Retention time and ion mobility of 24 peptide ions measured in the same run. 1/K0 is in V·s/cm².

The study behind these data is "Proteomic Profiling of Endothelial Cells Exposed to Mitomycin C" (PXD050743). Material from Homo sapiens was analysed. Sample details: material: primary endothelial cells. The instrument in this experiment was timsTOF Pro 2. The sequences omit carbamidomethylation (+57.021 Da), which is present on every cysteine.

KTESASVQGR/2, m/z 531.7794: 5.0 min, 1/K0 0.848
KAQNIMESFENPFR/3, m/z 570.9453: 43.8 min, 1/K0 0.839
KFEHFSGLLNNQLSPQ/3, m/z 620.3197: 36.3 min, 1/K0 0.830
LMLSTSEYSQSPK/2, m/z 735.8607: 23.0 min, 1/K0 1.068
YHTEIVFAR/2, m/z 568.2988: 21.1 min, 1/K0 0.926
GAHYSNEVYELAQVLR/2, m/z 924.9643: 48.1 min, 1/K0 1.151
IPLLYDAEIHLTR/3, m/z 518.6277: 48.4 min, 1/K0 0.855
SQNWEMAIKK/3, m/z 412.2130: 18.7 min, 1/K0 0.709
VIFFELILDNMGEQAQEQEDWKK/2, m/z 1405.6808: 62.3 min, 1/K0 1.503
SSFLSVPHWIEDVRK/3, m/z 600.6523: 45.9 min, 1/K0 0.861
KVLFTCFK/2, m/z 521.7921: 24.3 min, 1/K0 0.879
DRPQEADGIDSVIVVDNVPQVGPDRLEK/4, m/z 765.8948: 44.6 min, 1/K0 0.979
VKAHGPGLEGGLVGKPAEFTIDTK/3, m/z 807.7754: 30.6 min, 1/K0 0.988
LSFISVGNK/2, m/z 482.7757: 30.7 min, 1/K0 0.808
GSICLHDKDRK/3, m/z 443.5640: 6.1 min, 1/K0 0.721
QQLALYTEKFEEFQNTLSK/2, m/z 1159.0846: 48.8 min, 1/K0 1.304
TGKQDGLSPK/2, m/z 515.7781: 6.2 min, 1/K0 0.869
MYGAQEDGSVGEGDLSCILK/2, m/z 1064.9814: 43.0 min, 1/K0 1.186
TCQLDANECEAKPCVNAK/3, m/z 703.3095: 12.7 min, 1/K0 0.991
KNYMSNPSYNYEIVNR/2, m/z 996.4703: 23.8 min, 1/K0 1.162
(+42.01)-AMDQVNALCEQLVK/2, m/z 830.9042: 52.7 min, 1/K0 1.115
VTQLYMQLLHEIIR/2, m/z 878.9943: 60.2 min, 1/K0 1.183
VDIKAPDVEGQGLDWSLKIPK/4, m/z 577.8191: 48.4 min, 1/K0 0.900
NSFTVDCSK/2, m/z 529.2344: 11.4 min, 1/K0 0.851